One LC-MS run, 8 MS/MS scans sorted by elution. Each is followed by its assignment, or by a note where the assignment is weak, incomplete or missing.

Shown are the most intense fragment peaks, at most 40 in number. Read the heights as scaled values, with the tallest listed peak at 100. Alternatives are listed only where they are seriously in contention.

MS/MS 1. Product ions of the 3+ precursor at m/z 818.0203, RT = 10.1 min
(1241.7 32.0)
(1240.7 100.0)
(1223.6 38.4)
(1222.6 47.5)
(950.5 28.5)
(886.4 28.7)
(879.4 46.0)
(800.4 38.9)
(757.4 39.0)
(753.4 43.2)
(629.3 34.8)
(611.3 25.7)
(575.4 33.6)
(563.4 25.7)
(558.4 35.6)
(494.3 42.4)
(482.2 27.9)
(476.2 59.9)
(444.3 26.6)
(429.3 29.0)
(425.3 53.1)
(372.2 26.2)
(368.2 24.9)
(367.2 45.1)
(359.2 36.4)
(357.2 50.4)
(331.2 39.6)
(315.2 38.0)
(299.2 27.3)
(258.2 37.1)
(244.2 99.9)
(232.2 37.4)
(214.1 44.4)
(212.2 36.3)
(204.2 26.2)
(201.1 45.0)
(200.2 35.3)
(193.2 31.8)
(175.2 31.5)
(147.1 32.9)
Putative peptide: NPNSSEQEELN[Deamidated]GSNASTDETAQK via the M+1 peak
Chance of being right: 70%
Close rivals: NPNSSEQEELNGSN[Deamidated]ASTDETAQK via the M+1 peak, 15%
Annotation (top candidate): 147.1 [y1] | 212.2 [b2] | 429.3 [y4-H2O] | 482.2 [b5-H2O] | 611.3 [b6-H2O] | 629.3 [b6] | 757.4 [b7] | 879.4 [y8] | 886.4 [b8] | 950.5 [y9]

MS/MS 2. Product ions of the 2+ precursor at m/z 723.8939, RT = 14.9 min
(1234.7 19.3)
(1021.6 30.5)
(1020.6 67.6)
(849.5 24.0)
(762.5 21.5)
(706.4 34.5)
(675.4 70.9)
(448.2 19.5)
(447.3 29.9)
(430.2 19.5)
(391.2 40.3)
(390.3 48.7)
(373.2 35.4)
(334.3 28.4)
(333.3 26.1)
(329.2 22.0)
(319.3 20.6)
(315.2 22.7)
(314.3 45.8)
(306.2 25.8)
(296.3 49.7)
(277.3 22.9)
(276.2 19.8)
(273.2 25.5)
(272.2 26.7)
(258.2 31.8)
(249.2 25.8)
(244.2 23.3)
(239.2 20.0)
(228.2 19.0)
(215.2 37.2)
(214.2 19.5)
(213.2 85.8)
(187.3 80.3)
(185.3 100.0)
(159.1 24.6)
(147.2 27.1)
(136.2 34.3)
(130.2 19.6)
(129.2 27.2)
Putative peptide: IVTLGNSSPSTAATK
Chance of being right: 99%
Chemical formula: C61H107N17O23
Annotation: 129.2 [y1-H2O] | 147.2 [y1] | 185.3 [a2] | 213.2 [b2] | 296.3 [b3-H2O] | 314.3 [b3] | 319.3 [y3] | 329.2 [y7-H2O++] | 390.3 [y4] | 675.4 [y7] | 762.5 [y8] | 849.5 [y9] | 1020.6 [y11] | 1021.6 [y11 isotope] | 1234.7 [y13]

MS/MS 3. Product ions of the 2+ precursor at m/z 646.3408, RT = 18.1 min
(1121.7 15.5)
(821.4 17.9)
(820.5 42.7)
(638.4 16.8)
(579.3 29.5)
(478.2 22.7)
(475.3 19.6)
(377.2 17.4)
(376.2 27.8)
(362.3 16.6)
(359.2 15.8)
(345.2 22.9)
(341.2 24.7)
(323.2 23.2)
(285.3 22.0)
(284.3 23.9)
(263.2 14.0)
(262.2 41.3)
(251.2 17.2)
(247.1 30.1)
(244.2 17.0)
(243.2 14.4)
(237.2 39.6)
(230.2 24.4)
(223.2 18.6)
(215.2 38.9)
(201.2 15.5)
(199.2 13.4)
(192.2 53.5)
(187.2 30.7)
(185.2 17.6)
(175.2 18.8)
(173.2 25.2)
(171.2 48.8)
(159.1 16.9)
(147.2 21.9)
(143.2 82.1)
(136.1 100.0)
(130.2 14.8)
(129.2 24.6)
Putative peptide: AVSTIGAITTDDK
Chance of being right: 99%
Chemical formula: C54H94N14O22
Annotation: 129.2 [y1-H2O] | 143.2 [a2] | 147.2 [y1] | 171.2 [b2] | 230.2 [a3] | 244.2 [y2-H2O] | 262.2 [y2] | 341.2 [b4-H2O] | 359.2 [b4 or y3-H2O] | 377.2 [y3] | 478.2 [y4] | 579.3 [y5] | 820.5 [y8] | 821.4 [y8 isotope] | 1121.7 [y11]

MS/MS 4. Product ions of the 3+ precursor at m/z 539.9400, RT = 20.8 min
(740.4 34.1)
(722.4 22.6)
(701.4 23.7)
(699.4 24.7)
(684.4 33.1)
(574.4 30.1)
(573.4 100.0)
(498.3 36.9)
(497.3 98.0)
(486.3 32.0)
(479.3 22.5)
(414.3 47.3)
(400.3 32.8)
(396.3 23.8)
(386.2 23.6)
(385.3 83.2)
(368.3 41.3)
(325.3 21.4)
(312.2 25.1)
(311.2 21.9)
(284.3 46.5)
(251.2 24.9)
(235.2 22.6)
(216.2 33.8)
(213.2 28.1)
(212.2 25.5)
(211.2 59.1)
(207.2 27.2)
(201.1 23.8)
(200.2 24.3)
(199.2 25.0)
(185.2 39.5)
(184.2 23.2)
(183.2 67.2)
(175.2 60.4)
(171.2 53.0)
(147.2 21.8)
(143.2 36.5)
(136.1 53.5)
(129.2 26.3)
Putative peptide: EFHLGSSASQSTPIR via the M+1 peak
Chance of being right: 90%
Close rivals: VALVYGQM[Oxidation]NEPPGAR, 5%
Chemical formula: C69H109N21O24
Annotation (top candidate): 175.2 [y1] | 385.3 [y3] | 396.3 [b3-H2O] | 414.3 [b3] | 486.3 [y4] | 573.4 [y5] | 574.4 [y5 isotope] | 701.4 [y6]

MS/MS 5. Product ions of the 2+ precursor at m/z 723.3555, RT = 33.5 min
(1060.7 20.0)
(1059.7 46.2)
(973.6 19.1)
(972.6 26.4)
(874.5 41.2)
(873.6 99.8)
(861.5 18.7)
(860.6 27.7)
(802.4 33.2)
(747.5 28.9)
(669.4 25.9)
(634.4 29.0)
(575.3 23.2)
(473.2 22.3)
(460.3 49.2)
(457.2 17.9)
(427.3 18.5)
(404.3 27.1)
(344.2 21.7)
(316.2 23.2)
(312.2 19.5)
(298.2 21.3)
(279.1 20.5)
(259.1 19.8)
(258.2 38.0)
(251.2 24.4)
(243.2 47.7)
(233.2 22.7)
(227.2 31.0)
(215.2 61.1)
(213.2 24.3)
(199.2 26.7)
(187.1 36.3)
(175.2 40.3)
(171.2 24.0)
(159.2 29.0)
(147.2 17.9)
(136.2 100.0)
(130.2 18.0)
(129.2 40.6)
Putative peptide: AGEESVANLDWVR
Chance of being right: 99%
Chemical formula: C62H96N18O22
Annotation: 129.2 [b2] | 159.2 [imm(W)] | 175.2 [y1] | 258.2 [b3] | 457.2 [b5-NH3] | 460.3 [y3] | 575.3 [y4] | 802.4 [y6] | 873.6 [y7] | 874.5 [y7 isotope] | 972.6 [y8] | 973.6 [y8 isotope] | 1059.7 [y9] | 1060.7 [y9 isotope]

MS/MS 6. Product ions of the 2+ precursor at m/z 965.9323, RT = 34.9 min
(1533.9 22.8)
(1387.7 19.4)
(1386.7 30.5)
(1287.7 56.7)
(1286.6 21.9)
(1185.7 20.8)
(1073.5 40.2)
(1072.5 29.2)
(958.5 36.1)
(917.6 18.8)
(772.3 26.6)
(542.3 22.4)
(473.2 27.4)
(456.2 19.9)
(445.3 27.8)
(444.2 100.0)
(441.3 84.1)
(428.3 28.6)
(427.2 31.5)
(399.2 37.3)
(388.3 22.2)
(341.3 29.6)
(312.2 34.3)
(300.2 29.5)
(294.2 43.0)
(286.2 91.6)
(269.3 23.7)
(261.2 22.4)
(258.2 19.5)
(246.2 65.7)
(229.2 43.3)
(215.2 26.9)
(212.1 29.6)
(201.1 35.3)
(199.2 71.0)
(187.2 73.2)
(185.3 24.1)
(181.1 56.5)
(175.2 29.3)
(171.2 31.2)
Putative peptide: NPGFGNSYGSSGNFTPTLN
Chance of being right: 90%
Chemical formula: C84H119N23O30
Annotation: 212.1 [b2] | 246.2 [y2] | 269.3 [b3] | 388.3 [a4] | 399.2 [b4-NH3] | 444.2 [y4] | 456.2 [b5-NH3] | 473.2 [b5] | 1386.7 [b14] | 1387.7 [b14 isotope]

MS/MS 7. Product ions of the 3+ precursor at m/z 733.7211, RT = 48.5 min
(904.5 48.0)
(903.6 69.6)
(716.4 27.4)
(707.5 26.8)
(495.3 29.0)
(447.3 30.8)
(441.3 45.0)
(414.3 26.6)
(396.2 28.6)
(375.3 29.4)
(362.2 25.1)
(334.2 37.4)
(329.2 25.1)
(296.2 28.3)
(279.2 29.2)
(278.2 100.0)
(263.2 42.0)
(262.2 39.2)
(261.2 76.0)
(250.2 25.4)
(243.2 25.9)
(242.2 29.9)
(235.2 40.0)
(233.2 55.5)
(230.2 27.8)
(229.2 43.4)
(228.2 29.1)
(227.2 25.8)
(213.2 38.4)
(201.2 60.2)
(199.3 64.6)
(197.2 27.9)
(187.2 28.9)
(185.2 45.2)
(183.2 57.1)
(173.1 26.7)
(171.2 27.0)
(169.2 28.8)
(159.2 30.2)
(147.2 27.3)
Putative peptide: YNYVVIDSQTIPVHIFYK
Chance of being right: 65%
Annotation: 147.2 [y1] | 229.2 [y3++] | 250.2 [a2] | 278.2 [b2] | 441.3 [b3] | 707.5 [y5] | 903.6 [y7] | 904.5 [y7 isotope]

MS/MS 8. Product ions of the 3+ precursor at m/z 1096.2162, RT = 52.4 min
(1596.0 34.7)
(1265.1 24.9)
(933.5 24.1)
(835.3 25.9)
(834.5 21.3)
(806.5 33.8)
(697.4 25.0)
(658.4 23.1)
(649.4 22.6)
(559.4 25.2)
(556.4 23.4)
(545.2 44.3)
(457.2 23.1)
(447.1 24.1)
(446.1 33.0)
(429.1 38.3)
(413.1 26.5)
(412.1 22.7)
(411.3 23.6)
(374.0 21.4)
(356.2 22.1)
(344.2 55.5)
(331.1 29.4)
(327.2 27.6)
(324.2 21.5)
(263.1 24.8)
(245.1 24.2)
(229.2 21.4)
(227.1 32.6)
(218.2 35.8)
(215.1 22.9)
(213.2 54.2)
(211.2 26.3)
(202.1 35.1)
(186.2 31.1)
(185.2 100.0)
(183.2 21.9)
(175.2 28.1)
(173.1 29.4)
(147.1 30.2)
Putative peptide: LVNSDEVPLLDEEHVFENMASEIETLLAK via the M+2 peak
Chance of being right: 90%
Chemical formula: C144H230N34O51S
Annotation: 147.1 [y1] | 185.2 [a2] | 213.2 [b2] | 218.2 [y2] | 327.2 [b3] | 545.2 [y5] | 658.4 [b6] | 697.4 [y18+++] | 1265.1 [y22++] | 1596.0 [y14]

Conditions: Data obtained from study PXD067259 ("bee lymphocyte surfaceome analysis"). Sample origin: Apis mellifera. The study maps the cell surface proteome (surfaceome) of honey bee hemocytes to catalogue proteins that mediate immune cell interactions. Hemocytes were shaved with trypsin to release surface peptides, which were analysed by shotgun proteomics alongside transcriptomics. Hemolymph hemocytes pelleted, washed with EDTA-DPBS or EDTA-ABC, cell-surface shaving with trypsin 1 h at 37°C, supernatant further digested 16 h, Omix tip cleanup; nano LC (uPAC column) on Orbitrap Exploris 240, 60 min DDA shotgun. Proteolysis was carried out with trypsin. Acquisition: HCD on Orbitrap Exploris 240. Fragments were measured at unit resolution, so match them within 0.5 m/z.